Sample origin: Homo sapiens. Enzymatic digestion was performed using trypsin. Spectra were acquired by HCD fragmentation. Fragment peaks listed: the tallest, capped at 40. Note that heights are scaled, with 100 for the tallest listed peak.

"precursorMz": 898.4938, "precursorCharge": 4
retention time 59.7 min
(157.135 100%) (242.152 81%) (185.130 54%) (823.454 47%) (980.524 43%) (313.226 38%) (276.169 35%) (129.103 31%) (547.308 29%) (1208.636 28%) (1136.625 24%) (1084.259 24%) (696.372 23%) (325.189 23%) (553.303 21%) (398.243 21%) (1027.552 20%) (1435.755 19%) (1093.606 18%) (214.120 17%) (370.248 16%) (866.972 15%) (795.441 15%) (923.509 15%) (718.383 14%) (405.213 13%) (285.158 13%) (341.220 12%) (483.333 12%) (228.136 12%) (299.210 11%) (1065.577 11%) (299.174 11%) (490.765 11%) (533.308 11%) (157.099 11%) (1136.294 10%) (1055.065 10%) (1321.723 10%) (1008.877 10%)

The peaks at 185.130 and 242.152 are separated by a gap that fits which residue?
gap=57.022; residue=glycine (G); residue mass=57.021

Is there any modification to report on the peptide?
No reportable modification.

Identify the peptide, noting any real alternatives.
{"AIGVGLGFELQRLEFDLSPLNLDIGQVYKETR": "very high, 99%"}

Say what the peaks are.
- 129.103: int(GV-CO)
- 157.099: int(GV)
- 157.135: a2
- 185.130: b2
- 214.120: int(GVG)
- 228.136: int(LN)
- 242.152: b3
- 276.169: y2
- 285.158: int(GQV)
- 299.174: int(IGQ)
- 313.226: a4
- 325.189: int(PLN)
- 341.220: b4
- 370.248: a5
- 398.243: b5
- 405.213: y3
- 490.765: y8²⁺
- 533.308: y4
- 547.308: y9²⁺
- 553.303: int(PLNLD)
- 696.372: y5
- 718.383: y12²⁺
- 795.441: y6
- 823.454: y14²⁺
- 866.972: y15²⁺
- 923.509: y7
- 980.524: y8
- 1027.552: y26³⁺
- 1084.259: y28³⁺
- 1093.606: y9
- 1208.636: y10
- 1321.723: y11
- 1435.755: y12

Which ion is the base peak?
m/z 157.135 corresponds to a2, i.e. the first 2 residues (AI), charge 1+, minus CO.

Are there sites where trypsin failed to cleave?
Number missed: 2, directly after R12 and K29.

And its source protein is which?
L-aminoadipate-semialdehyde dehydrogenase-phosphopantetheinyl transferase (AASDHPPT, Q9NRN7), residues 186 to 217.